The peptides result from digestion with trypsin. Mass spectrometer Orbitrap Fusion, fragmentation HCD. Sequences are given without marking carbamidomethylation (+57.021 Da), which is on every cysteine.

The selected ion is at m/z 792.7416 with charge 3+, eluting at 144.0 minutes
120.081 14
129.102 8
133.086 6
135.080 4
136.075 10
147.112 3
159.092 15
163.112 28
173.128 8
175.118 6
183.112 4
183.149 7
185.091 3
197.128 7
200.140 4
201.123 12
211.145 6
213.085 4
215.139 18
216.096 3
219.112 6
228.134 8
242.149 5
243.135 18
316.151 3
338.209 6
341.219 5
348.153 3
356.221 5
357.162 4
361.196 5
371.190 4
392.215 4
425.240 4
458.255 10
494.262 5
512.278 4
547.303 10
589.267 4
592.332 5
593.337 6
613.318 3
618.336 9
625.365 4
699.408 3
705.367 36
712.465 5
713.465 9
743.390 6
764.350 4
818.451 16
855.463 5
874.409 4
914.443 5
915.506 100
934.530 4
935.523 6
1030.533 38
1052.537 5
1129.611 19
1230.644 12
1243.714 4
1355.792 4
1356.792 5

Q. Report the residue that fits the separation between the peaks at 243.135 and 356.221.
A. Gap: 113.086 | Match: leucine or isoleucine (L/I) | Residue mass: 113.084

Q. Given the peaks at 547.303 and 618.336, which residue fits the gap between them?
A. Subtraction gives 71.033, which matches the residue mass of alanine (A) (71.037).

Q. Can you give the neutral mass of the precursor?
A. From (m/z − 1.00728) × 3 we get 2375.203 Da.

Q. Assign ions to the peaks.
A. 159.092 = immonium W | 173.128 = LS-CO internal | 175.118 = y1 | 183.112 = LS-H2O internal | 183.149 = PL-CO internal | 185.091 = DP-CO internal | 201.123 = LS internal | 211.145 = PL internal | 213.085 = DP internal | 215.139 = a2 | 243.135 = b2 | 316.151 = TVD internal | 338.209 = b3-H2O | 356.221 = b3 | 361.196 = y2 | 425.240 = b4-H2O | 458.255 = y8++ | 512.278 = b5-H2O | 547.303 = y4 | 618.336 = y5 | 625.365 = b6-H2O | 705.367 = y6 | 743.390 = y13-H2O++ | 818.451 = y7 | 915.506 = y8 | 1030.533 = y9 | 1129.611 = y10 | 1230.644 = y11

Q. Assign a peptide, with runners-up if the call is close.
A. ELLSSLTECLTVDPLSASVWR
Match confidence: secure, 99%
Lower-ranked matches: none

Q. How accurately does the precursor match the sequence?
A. The m/z should be 792.7420 in theory, so the error is -0.5 ppm.

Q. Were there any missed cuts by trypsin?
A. No.

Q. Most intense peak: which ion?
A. m/z 915.506 corresponds to y8, i.e. the last 8 residues (PLSASVWR), charge 1+.